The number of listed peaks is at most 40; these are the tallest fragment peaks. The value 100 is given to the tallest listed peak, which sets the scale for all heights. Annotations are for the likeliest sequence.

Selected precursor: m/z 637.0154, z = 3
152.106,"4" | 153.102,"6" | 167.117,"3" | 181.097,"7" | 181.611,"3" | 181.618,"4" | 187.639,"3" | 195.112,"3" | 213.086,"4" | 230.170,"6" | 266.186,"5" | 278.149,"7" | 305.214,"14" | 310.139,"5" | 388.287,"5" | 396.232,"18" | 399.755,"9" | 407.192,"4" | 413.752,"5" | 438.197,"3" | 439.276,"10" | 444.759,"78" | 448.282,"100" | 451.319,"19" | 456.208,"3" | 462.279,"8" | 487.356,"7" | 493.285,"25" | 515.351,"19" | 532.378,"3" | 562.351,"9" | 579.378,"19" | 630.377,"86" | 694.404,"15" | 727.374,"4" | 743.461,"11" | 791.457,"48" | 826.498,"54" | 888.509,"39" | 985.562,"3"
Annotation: y1 at 451.319 | y2 at 579.378 | y3 at 694.404 | y4 at 791.457 | y4++ at 396.232 | y5 at 888.509 | y5++ at 444.759 | y6 at 985.562 | y6++ at 493.285 | b2 at 515.351 | b3 at 630.377 | b4 at 743.461 | y2-NH3 at 562.351 | b5-H3PO4 at 826.498 | a2 at 487.356 | internal PP-CO at 167.117 | internal PP at 195.112 | internal PD at 213.086 | internal PPD at 310.139 | internal PPPD at 407.192 | internal PPDQ at 438.197 | intact tag at 305.214
Sequence: (+304.21)-PLDIT(+79.97)PPPDQK(+304.21) - 99%
Calculated mass: 1908.0255 Da | Error: -0.6 ppm | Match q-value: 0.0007 | Protein: Protein mono-ADP-ribosyltransferase PARP4 (PARP4, Q9UKK3) | Protein positions: 97-107 | Species: Homo sapiens | Neutral mass: 1908.024 Da

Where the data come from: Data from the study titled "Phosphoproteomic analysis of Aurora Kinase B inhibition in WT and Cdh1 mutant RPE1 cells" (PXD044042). The sample material stems from Homo sapiens. Protease: trypsin. Data were collected with HCD fragmentation on Orbitrap Eclipse.